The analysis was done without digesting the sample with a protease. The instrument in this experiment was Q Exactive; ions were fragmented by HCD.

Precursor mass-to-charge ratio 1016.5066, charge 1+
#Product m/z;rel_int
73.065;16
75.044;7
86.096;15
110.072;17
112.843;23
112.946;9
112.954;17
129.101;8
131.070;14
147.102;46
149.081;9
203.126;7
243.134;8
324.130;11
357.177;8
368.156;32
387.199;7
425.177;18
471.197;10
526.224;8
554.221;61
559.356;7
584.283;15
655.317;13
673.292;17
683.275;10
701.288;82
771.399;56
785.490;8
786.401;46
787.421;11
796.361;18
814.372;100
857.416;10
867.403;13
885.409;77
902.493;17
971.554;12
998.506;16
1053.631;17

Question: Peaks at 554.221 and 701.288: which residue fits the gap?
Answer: Here the gap is 147.067, a match for phenylalanine (F) with its residue mass of 147.068.

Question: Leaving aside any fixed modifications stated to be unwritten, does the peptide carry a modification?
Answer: None.

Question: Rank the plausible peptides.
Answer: TEHGEFLAL [0.99]

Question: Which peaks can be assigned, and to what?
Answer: 368.156 is b3 | 425.177 is b4 | 554.221 is b5 | 701.288 is b6 | 814.372 is b7 | 885.409 is b8 | 683.275 is b6-18 | 796.361 is b7-18 | 867.403 is b8-18 | 526.224 is a5 | 673.292 is a6 | 857.416 is a8 | 324.130 is internal-EHG | 471.197 is internal-HGEF | 86.096 is L/I immonium | 110.072 is H immonium

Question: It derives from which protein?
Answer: Hexokinase-2 (HK2, P52789), residues 75 to 83.

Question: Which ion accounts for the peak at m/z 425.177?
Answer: m/z 425.177 is assigned as b4, that is, the first 4 residues (TEHG), charge 1+.

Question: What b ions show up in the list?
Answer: b3, b4, b5, b6, b7 and b8.